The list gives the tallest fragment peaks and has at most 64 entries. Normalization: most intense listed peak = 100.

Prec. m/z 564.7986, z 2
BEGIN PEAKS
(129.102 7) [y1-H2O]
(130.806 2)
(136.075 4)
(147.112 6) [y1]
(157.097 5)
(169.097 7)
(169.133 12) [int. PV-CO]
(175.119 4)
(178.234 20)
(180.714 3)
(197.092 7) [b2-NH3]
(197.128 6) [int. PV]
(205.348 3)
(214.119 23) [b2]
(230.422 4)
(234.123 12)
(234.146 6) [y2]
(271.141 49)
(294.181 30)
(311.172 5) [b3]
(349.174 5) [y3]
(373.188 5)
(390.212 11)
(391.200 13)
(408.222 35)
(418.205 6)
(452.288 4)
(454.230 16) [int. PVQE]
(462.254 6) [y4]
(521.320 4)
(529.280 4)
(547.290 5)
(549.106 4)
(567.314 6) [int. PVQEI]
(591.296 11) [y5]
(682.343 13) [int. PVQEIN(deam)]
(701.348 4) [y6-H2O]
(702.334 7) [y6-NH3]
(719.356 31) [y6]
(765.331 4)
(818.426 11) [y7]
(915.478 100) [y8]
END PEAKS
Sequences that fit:
  VNPVQEIN(deam)SK [0.99]
Chemical formula: C48H81N13O18 | Calculated mass: 1127.5823 Da | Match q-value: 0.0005

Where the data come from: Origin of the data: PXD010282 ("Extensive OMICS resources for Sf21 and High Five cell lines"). The study covers Spodoptera frugiperda and Trichoplusia ni. Conditions of this sample: strain: High Five; material: cells; extract: tryptic peptides, high pH reversed-phase prefractionated; method: MaxQuant Andromeda peak list, HCD FTMS. Protease used: trypsin. These are deconvoluted peaks, so an ion of higher charge, the precursor included, can appear at its 1+ m/z.